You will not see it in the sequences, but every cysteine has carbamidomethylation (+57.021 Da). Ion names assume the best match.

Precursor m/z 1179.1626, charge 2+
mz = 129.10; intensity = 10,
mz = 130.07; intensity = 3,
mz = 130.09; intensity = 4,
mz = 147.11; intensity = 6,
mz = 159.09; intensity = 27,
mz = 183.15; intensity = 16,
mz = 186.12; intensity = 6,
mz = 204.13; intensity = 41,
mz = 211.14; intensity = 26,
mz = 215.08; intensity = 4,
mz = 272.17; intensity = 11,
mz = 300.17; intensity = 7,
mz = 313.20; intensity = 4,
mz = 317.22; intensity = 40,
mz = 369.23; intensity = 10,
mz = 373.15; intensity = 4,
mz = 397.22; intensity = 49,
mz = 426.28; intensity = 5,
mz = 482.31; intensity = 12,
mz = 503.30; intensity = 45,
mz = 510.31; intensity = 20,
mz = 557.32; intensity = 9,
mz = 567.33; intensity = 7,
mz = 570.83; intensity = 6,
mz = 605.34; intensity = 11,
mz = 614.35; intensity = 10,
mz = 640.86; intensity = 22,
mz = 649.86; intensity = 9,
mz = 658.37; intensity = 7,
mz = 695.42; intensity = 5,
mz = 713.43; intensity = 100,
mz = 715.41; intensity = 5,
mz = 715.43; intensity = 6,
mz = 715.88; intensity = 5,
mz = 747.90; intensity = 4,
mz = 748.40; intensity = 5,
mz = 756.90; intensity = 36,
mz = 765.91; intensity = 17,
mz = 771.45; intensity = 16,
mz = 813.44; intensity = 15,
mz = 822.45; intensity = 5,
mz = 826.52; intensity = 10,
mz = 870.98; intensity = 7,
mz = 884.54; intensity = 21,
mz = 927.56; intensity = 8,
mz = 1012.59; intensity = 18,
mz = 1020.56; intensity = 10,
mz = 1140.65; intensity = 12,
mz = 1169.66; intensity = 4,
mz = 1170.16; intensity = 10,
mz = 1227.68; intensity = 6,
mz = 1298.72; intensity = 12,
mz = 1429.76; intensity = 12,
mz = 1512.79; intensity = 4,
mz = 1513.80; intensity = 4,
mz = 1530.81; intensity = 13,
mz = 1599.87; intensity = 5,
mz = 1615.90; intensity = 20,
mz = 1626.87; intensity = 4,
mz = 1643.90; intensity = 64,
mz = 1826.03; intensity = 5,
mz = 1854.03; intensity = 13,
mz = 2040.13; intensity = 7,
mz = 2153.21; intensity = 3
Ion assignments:
- y1+ +K, 147.11
- y2+ +G, 204.13
- y3+ +I, 317.22
- y4+ +W, 503.30
- y6+ +PL, 713.43
- y7+ +L, 826.52
- y8+ +T, 927.56
- b3+ +RGV, 313.20
- b4+ +L, 426.28
- b5+ +M, 557.32
- b6+ +T, 658.37
- b7+ +L, 771.45
- b8+ +L, 884.54
- b9+ +Q, 1012.59
- b10+ +Q, 1140.65
- b10++, 570.83
- b11+ +S, 1227.68
- b11++, 614.35
- b12+ +A, 1298.72
- b12++, 649.86
- b13+ +M, 1429.76
- b14+ +T, 1530.81
- b14++, 765.91
- b15+ +L, 1643.90
- b15++, 822.45
- b16++ +P, 870.98
- b17+ +L, 1854.03
- b18++ +W, 1020.56
- b19+ +I, 2153.21
- y1-H2O+, 129.10
- y1-NH3+, 130.09
- y2-H2O+, 186.12
- b11-H2O++, 605.34
- b12-H2O++, 640.86
- b14-H2O+, 1512.79
- b14-H2O++, 756.90
- b15-NH3+, 1626.87
- b15-H2O++, 813.44
- a15+, 1615.90
- a17+, 1826.03
- prec-H2O++, 1169.66
- prec-NH3++, 1170.16
- internal LP-CO, 183.15
- internal LP, 211.14
- internal LW-CO, 272.17
- internal LW, 300.17
- internal PLW, 397.22
- internal LPLW, 510.31
- internal PLWIG, 567.33
- immonium W, 159.09
- b14-H2O+ M+1, 1513.80
Top hit: RGVLMTLLQQSAMTLPLWIGK isolated at M+1 90%
Modified residues: none
Intensity explained: 92%
Cleavages seen: 18 of 20
From protein: SAGA-associated factor 29 (SGF29, Q96ES7)
Residues: 116-136
Observed mass: 2356.311 Da (M+1 peak)
Residues whose order the peaks leave open: R1-V3

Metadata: Source organism: Homo sapiens. Peptides were produced with trypsin as the protease. These are HCD spectra.